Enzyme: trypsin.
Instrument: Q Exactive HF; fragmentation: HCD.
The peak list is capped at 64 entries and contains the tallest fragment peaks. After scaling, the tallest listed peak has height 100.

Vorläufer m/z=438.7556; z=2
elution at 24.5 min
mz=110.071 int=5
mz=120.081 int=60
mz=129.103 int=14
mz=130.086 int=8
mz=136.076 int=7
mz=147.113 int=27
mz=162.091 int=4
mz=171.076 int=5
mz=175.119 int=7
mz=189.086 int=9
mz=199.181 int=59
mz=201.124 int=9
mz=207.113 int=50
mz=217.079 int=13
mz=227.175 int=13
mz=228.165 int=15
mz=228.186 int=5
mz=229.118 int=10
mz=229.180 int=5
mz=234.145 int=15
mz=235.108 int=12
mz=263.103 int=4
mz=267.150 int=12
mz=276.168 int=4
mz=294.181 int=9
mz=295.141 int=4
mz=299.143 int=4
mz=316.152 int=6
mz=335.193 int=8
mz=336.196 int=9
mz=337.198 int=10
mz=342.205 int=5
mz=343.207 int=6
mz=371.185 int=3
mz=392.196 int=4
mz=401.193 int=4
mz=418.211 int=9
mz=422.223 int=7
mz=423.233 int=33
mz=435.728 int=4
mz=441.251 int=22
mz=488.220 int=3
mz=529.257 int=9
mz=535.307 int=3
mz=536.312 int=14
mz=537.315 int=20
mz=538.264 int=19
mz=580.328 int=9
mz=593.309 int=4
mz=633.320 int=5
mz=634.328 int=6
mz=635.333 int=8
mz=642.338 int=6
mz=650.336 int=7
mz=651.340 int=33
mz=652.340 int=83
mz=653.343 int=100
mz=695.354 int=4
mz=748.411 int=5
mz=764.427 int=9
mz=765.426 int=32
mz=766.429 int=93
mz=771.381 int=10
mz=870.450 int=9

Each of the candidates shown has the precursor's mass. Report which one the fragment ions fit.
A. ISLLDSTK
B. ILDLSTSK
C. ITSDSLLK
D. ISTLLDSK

B, i.e. ILDLSTSK.

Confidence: almost certain, 99%
Marked peaks: 129.10: y1-H2O, 130.09: y1-NH3, 147.11: y1, 199.18: a2, 227.18: b2, 234.15: y2, 335.19: y3, 342.21: b3, 422.22: y4, 535.31: y5, 650.34: y6